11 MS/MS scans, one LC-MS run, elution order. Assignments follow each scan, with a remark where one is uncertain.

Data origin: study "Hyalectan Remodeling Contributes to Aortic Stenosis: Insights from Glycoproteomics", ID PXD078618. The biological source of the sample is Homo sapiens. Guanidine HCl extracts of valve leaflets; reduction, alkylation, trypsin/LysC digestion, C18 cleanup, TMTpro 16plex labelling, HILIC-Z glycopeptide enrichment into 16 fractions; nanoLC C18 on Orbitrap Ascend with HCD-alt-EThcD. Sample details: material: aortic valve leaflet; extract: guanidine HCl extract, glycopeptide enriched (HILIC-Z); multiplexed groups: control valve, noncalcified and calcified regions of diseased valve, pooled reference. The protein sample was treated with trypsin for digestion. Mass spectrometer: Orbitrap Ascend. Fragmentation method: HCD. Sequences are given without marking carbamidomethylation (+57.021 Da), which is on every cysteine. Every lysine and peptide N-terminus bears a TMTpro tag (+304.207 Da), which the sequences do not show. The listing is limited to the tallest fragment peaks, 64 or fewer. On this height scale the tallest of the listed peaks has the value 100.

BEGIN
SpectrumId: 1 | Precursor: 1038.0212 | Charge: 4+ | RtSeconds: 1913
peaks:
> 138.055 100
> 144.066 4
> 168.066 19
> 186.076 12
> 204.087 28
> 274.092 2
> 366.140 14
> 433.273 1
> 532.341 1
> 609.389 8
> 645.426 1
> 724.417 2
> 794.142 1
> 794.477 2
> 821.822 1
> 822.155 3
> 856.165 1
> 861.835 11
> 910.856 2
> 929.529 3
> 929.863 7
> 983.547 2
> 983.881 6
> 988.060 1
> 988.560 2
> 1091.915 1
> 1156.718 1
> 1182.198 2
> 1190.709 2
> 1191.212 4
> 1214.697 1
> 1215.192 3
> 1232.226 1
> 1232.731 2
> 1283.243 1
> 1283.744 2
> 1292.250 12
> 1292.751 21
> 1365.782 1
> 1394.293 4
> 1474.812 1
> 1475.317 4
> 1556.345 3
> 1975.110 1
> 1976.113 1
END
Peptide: QVIQNVTHKDSAK, glycosylated (about 1769 Da of glycan, composition uncertain)
Confidence in the match: good, 90%
Ion assignments:
ion	m/z
HexNAc fragment oxonium	138.06
HexNAc fragment oxonium	144.07
HexNAc-2H2O oxonium	168.07
HexNAc-H2O oxonium	186.08
HexNAc oxonium	204.09
HexHexNAc oxonium	366.14
b1	433.27
b2	532.34
y3	609.39
b3	645.43
y4	724.42
Y0^3	794.14
Y0^3 13C	794.48
Y1^3	861.84
Y2^3	929.53
Y2^3 13C	929.86
Y3^3	983.55
Y3^3 13C	983.88
y5	1156.72
Y0^2	1190.71
Y0^2 13C	1191.21
Y1^2	1292.25
Y1^2 13C	1292.75
Y3^2	1474.81
Y3^2 13C	1475.32

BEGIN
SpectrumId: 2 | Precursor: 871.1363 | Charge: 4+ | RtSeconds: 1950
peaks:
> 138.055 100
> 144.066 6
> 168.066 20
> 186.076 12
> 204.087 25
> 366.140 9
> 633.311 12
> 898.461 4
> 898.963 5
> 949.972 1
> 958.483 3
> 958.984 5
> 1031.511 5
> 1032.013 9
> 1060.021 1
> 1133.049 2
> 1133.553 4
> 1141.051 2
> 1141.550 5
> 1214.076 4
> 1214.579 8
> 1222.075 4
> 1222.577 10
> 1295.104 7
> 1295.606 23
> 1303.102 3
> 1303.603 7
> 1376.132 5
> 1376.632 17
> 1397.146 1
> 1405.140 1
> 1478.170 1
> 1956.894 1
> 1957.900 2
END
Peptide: not identified

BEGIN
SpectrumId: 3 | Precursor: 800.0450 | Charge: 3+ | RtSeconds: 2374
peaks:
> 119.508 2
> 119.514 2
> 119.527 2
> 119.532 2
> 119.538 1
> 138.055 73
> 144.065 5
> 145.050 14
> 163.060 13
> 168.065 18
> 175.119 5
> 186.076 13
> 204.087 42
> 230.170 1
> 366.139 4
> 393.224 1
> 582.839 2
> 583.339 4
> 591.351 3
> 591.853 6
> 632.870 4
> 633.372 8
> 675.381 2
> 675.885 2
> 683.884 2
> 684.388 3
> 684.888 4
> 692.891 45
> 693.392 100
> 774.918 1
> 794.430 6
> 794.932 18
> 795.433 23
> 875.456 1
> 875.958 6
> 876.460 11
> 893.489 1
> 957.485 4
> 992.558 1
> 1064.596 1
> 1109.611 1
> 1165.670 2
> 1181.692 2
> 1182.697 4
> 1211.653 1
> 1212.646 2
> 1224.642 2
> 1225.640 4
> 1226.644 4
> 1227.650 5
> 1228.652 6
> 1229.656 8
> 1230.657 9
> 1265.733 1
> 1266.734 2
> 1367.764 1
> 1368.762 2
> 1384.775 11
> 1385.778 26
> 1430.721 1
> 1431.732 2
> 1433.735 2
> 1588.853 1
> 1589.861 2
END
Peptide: N[+1216.4229]GTLVAFR
Confidence in the match: good, 90%
Modified residues: an N-glycan of composition HexNAc2Hex5 on N1 | Theoretical neutral mass: 2397.1118 Da | Mass error: +0.6 ppm | Cleavages seen: 2 of 7 | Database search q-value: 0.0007 | Residues whose order the peaks leave open: N1-V5, A6-F7
Ion assignments:
ion	m/z
HexNAc fragment oxonium	138.06
HexNAc fragment oxonium	144.07
HexNAc-2H2O oxonium	168.07
y1	175.12
HexNAc-H2O oxonium	186.08
HexNAc oxonium	204.09
HexHexNAc oxonium	366.14
y3	393.22
Y0^2	591.35
Y1^2	692.89
Y2^2	794.43
Y3^2	875.46
Y0	1181.69
Y1	1384.78

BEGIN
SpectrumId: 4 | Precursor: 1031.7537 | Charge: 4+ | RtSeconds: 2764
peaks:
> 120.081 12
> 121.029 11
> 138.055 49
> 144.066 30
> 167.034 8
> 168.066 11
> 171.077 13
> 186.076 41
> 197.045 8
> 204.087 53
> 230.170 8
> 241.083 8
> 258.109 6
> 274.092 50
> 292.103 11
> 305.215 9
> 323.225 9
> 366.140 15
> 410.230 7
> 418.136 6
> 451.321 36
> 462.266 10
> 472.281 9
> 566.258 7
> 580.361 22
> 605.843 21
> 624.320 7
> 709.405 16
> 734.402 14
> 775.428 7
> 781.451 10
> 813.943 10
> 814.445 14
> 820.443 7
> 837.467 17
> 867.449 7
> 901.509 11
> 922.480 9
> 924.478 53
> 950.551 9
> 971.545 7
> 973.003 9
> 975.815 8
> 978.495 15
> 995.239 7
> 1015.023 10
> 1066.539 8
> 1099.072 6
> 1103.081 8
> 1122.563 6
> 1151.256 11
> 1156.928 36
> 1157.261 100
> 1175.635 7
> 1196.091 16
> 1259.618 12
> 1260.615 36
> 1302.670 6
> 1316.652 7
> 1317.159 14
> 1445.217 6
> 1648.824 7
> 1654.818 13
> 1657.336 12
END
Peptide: unidentified

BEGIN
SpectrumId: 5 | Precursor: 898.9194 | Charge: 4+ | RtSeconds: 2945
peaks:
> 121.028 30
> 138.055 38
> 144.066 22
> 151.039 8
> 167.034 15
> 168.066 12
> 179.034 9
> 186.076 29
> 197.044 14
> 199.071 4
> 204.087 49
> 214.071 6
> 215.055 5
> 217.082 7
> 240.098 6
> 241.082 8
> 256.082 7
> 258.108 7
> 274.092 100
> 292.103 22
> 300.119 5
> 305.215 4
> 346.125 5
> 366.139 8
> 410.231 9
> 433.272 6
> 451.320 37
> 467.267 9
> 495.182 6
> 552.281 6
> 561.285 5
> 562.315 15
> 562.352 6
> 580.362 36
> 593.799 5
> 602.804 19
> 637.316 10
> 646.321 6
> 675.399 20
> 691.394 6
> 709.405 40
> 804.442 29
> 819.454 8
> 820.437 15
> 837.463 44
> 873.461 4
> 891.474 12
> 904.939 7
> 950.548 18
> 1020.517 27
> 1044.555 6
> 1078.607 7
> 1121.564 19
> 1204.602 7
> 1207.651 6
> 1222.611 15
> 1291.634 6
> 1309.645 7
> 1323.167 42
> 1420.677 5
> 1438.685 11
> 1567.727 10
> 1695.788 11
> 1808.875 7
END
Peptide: QEIESETTSEEQIQEEK + O-linked sugar of composition HexNAc1Hex1NeuAc2 (+947.323 Da) (site open)
Confidence in the match: good, 90%
Ion assignments:
ion	m/z
HexNAc fragment oxonium	138.06
HexNAc fragment oxonium	144.07
HexNAc-2H2O oxonium	168.07
HexNAc-H2O oxonium	186.08
int. ES-H2O	199.07
HexNAc oxonium	204.09
int. ES	217.08
int. EQ-H2O	240.10
int. EQ	258.11
NeuAc-H2O oxonium	274.09
NeuAc oxonium	292.10
intact tag	305.22
int. ESE	346.13
HexHexNAc oxonium	366.14
y4-H2O^2	410.23
b1	433.27
y1	451.32
y5-NH3^2	467.27
b2	562.32
y2-H2O	562.35
y2	580.36
b3	675.40
y3-H2O	691.39
y3	709.41
b4	804.44
y4-H2O	819.45
y4-NH3	820.44
y4	837.46
b5-H2O	873.46
b5	891.47
y5	950.55
b6	1020.52
y6	1078.61
b7	1121.56
b8-H2O	1204.60
y7	1207.65
b8	1222.61
b9-H2O	1291.63
b9	1309.65
Y0^2	1323.17
b10-H2O	1420.68
b10	1438.69
b11	1567.73
b12	1695.79
b13	1808.88

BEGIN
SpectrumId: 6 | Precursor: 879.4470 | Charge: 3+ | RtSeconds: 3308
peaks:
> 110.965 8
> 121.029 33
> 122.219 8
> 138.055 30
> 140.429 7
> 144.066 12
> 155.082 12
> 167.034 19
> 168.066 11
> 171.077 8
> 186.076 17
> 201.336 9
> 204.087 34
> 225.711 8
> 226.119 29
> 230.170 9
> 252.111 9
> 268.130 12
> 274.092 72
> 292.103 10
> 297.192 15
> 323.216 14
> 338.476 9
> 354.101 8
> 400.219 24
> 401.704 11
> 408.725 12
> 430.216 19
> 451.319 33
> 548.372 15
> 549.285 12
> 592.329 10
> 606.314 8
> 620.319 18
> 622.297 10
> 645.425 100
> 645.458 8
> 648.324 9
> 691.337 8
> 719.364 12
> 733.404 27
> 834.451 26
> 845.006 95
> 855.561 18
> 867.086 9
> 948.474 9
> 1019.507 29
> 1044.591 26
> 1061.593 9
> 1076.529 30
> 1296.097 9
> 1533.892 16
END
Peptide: DEAIT[+947.3230]PLPPK
Confidence in the match: good, 90%
Modified residues: O-linked sugar of composition HexNAc1Hex1NeuAc2 on T5 | Theoretical neutral mass: 2635.3236 Da | Mass error: -1.7 ppm | Cleavages seen: 7 of 9 | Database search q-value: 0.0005 | Residues whose order the peaks leave open: D1-E2, P6-L7
Ion assignments:
ion	m/z
HexNAc fragment oxonium	138.06
HexNAc fragment oxonium	144.07
HexNAc-2H2O oxonium	168.07
HexNAc-H2O oxonium	186.08
HexNAc oxonium	204.09
NeuAc-H2O oxonium	274.09
NeuAc oxonium	292.10
y3^2	323.22
y1	451.32
y2	548.37
b2	549.29
a3	592.33
b3	620.32
y3	645.43
b4	733.40
b5	834.45
Y0^2	845.01
y5	855.56
b7	1044.59

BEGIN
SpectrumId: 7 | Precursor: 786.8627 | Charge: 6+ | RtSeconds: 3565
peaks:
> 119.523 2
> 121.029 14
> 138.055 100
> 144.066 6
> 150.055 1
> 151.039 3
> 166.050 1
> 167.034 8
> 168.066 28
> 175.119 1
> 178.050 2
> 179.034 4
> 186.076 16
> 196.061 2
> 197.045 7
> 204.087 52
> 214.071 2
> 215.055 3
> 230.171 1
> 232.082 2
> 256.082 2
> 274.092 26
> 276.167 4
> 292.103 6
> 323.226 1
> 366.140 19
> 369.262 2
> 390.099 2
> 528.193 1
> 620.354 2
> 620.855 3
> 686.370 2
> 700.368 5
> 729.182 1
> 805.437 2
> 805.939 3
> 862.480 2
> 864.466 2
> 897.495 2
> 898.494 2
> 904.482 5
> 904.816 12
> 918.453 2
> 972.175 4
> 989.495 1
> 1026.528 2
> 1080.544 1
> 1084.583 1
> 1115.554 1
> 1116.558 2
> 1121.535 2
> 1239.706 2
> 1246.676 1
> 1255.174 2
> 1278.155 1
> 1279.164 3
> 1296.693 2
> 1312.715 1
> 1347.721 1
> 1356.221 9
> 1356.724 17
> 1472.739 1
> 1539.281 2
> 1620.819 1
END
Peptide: KVCQDCPLLAPLNDTR with an N-glycan of about 2206 Da, composition not settled, taking the precursor as the M+2 isotope peak
Confidence in the match: good, 90%
Ion assignments:
ion	m/z
HexNAc fragment oxonium	138.06
HexNAc fragment oxonium	144.07
HexNAc-2H2O oxonium	168.07
y1	175.12
HexNAc-H2O oxonium	186.08
HexNAc oxonium	204.09
NeuAc-H2O oxonium	274.09
y2	276.17
NeuAc oxonium	292.10
HexHexNAc oxonium	366.14
b1^2	369.26
Hex2HexNAc oxonium	528.19
b5^2	620.35
b5^2 13C	620.86
b6^2	700.37
b8^2	805.44
b8^2 13C	805.94
b10^2	897.50
Y1^3	904.48
Y1^3 13C	904.82
Y2^3	972.18
b5	1239.71
Y1^2	1356.22
Y1^2 13C	1356.72

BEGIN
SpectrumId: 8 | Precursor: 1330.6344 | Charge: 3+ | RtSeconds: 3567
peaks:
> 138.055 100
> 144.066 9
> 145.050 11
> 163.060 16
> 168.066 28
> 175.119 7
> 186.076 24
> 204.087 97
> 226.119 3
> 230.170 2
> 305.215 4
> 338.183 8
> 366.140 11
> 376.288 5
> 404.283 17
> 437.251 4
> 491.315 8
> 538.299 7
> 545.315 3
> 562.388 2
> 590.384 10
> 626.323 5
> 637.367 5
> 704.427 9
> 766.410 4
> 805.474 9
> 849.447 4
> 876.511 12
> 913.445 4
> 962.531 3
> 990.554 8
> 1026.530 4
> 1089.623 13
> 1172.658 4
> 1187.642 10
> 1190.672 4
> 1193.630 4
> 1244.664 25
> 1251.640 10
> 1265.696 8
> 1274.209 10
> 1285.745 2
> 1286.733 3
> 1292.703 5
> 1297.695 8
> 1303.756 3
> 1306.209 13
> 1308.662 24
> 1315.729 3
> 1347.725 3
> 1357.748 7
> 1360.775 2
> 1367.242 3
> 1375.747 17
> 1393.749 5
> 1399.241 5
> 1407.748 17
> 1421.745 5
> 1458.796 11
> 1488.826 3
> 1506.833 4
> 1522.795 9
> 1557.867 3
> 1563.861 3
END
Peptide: VSVNTAN[+1378.4757]VTLGPQLM[+15.9949]EVTVYR
Confidence in the match: good, 90%
Modified residues: an N-glycan of composition HexNAc2Hex6 on N7 and oxidation on M15 | Theoretical neutral mass: 3988.8769 Da | Mass error: +1.1 ppm | Cleavages seen: 19 of 20 | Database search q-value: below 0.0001 | Residues whose order the peaks leave open: P12-Q13
Ion assignments:
ion	m/z
HexNAc fragment oxonium	138.06
HexNAc fragment oxonium	144.07
HexNAc-2H2O oxonium	168.07
y1	175.12
HexNAc-H2O oxonium	186.08
HexNAc oxonium	204.09
int. PQ	226.12
intact tag	305.22
y2	338.18
HexHexNAc oxonium	366.14
a1	376.29
b1	404.28
y3	437.25
b2	491.32
y4	538.30
a3	562.39
b3	590.38
y10^2	626.32
y5	637.37
b4	704.43
y6	766.41
b5	805.47
y7-CH4SO	849.45
b6	876.51
y7	913.45
y8-CH4SO	962.53
b7	990.55
y8	1026.53
b8	1089.62
b9-H2O	1172.66
y10-CH4SO	1187.64
b9	1190.67
y11-CH4SO	1244.66
y10	1251.64
b10-H2O	1285.75
b10-NH3	1286.73
b10	1303.76
Y0^2	1306.21
y11	1308.66
y12-CH4SO	1357.75
b11	1360.78
Y1^2	1407.75
y12	1421.75
y13-CH4SO	1458.80
y13	1522.80
y14-CH4SO	1557.87

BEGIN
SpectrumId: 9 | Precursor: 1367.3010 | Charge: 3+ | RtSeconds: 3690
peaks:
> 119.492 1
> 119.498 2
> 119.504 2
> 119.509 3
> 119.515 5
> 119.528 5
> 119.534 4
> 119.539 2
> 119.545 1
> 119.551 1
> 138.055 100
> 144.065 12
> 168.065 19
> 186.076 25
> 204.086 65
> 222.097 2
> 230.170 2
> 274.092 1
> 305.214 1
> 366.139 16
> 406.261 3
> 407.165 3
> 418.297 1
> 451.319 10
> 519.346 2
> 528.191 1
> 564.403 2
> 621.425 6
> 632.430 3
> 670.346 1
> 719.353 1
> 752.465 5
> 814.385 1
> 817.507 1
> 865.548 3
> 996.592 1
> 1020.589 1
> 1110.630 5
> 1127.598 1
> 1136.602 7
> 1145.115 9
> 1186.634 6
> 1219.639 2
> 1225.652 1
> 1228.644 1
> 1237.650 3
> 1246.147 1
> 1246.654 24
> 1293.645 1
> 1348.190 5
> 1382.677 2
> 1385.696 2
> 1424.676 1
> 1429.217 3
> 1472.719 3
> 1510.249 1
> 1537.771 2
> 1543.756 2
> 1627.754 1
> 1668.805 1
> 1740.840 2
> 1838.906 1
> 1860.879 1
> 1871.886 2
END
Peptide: TLLNASCDNMLMGIK carrying about 1810 Da of N-glycan of unsettled composition, taking the precursor as the M+1 isotope peak
Confidence in the match: good, 90%
Ion assignments:
ion	m/z
HexNAc fragment oxonium	138.06
HexNAc fragment oxonium	144.07
HexNAc-2H2O oxonium	168.07
HexNAc-H2O oxonium	186.08
HexNAc oxonium	204.09
intact tag	305.21
HexHexNAc oxonium	366.14
b1	406.26
y1	451.32
b2	519.35
Hex2HexNAc oxonium	528.19
y2	564.40
y3	621.43
b3	632.43
y4	752.47
b5	817.51
y5	865.55
y6	996.59
y7	1110.63
Y0^2	1145.12
y8	1225.65
Y1^2	1246.65
b9	1293.65
Y2^2	1348.19
y9	1385.70
b10	1424.68
Y3^2	1429.22
y10	1472.72
Y4^2	1510.25
b11	1537.77
y11	1543.76
b12	1668.81
b14	1838.91

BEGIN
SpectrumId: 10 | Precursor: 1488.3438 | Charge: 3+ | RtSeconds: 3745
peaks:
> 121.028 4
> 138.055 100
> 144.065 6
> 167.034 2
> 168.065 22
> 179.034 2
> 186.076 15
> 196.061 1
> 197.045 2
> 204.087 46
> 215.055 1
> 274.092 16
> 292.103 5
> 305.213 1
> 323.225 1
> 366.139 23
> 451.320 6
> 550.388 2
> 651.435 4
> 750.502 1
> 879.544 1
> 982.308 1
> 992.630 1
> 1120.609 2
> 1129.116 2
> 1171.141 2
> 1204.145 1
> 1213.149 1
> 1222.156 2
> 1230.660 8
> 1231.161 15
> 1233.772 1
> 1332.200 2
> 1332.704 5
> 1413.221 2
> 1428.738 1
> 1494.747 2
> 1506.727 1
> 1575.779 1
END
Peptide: N[+2204.7724]TTCQDLQIEVTVK selected as M+1
Confidence in the match: good, 90%
Modified residues: an N-glycan of composition HexNAc4Hex5NeuAc2 on N1 | Theoretical neutral mass: 4461.0005 Da | Cleavages seen: 7 of 13 | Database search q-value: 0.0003 | Residues whose order the peaks leave open: N1-D6, L7-Q8
Ion assignments:
ion	m/z
HexNAc fragment oxonium	138.06
HexNAc fragment oxonium	144.07
HexNAc-2H2O oxonium	168.07
HexNAc-H2O oxonium	186.08
HexNAc oxonium	204.09
NeuAc-H2O oxonium	274.09
NeuAc oxonium	292.10
intact tag	305.21
HexHexNAc oxonium	366.14
y1	451.32
y2	550.39
y3	651.44
y4	750.50
y5	879.54
y6	992.63
Y0^2	1129.12
Y1^2	1230.66
Y1^2 13C	1231.16
y8	1233.77
Y2^2	1332.20
Y2^2 13C	1332.70
Y3^2	1413.22

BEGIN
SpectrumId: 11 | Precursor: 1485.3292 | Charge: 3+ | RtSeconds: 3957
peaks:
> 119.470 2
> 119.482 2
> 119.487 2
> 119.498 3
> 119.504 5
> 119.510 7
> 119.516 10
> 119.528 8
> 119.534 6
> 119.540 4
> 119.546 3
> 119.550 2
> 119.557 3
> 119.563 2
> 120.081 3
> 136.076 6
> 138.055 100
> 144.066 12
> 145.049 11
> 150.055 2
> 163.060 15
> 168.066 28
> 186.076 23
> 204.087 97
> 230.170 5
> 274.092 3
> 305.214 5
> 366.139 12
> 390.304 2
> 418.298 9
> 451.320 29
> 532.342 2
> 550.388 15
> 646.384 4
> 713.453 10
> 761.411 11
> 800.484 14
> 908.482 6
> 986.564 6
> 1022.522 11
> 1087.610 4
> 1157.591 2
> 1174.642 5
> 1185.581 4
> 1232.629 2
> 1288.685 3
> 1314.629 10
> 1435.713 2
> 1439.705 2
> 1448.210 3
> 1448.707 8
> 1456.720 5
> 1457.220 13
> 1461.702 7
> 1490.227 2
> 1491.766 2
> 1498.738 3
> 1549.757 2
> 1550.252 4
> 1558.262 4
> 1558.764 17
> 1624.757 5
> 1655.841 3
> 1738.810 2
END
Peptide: INNDFNYEFYN[+1540.5285]STWSYVK selected as M+1
Confidence in the match: good, 90%
Modified residues: an N-glycan of composition HexNAc2Hex7 on N11 | Theoretical neutral mass: 4451.9599 Da | Cleavages seen: 17 of 17 | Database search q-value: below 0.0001 | Residues whose order the peaks leave open: none
Ion assignments:
ion	m/z
imm. F	120.08
imm. Y	136.08
HexNAc fragment oxonium	138.06
HexNAc fragment oxonium	144.07
HexNAc-2H2O oxonium	168.07
HexNAc-H2O oxonium	186.08
HexNAc oxonium	204.09
intact tag	305.21
HexHexNAc oxonium	366.14
a1	390.30
b1	418.30
y1	451.32
b2	532.34
y2	550.39
b3	646.38
y3	713.45
b4	761.41
y4	800.48
b5	908.48
y5	986.56
b6	1022.52
y6	1087.61
a7	1157.59
y7	1174.64
b7	1185.58
y8	1288.69
b8	1314.63
Y0^2	1456.72
Y0^2 13C	1457.22
b9	1461.70
Y1^2	1558.26
Y1^2 13C	1558.76
b10	1624.76
b11	1738.81